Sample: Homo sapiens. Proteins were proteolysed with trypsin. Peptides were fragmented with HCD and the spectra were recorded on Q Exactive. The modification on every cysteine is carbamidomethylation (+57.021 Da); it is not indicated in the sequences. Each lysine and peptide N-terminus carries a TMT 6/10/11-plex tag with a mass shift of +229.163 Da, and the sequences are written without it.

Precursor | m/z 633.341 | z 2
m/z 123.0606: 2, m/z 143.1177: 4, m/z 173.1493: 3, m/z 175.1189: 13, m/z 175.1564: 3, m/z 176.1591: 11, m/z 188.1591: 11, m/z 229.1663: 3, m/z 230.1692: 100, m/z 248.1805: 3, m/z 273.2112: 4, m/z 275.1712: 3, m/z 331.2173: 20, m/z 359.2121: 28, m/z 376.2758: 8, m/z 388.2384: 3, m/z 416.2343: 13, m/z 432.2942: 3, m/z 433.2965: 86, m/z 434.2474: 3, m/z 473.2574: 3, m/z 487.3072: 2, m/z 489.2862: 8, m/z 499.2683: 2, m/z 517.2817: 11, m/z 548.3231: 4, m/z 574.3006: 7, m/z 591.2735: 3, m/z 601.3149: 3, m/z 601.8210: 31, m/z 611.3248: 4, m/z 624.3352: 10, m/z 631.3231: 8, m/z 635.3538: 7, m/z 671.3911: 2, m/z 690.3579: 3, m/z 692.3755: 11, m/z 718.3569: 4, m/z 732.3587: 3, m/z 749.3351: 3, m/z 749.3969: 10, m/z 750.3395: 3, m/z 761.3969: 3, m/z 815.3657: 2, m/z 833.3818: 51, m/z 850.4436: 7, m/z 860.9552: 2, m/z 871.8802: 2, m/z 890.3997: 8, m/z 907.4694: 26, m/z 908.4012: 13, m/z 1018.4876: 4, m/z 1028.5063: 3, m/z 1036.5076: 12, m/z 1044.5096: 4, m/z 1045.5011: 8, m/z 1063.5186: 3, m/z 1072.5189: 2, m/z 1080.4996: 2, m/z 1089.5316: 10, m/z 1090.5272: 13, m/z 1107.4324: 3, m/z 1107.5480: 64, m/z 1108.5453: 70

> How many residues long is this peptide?
The peptide has 9 residues.

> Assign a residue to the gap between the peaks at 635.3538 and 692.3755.
The interval measures 57.0217 and matches glycine (G), residue mass 57.0215.

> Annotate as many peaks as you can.
230.1692 tag ion | 331.2173 a1 | 359.2121 b1 | 376.2758 y1 | 388.2384 a2 | 416.2343 b2 | 433.2965 y2 | 489.2862 a3 | 499.2683 b3-H2O | 517.2817 b3 | 548.3231 y3 | 574.3006 b4 | 624.3352 parent-H2O²⁺ | 631.3231 b5 | 635.3538 y4 | 690.3579 a6 | 692.3755 y5 | 718.3569 b6 | 749.3969 y6 | 815.3657 b7-H2O | 833.3818 b7 | 850.4436 y7 | 890.3997 b8 | 907.4694 y8

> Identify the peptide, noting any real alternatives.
{"EGTGGSN(deam)GK": 0.99}

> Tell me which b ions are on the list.
b1, b2, b3, b4, b5, b6, b7 and b8.

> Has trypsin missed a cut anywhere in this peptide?
No site was missed.

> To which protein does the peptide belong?
ATP-dependent RNA helicase DDX42 (DDX42, Q86XP3), residues 798 to 806.

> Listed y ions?
y1, y2, y3, y4, y5, y6, y7 and y8.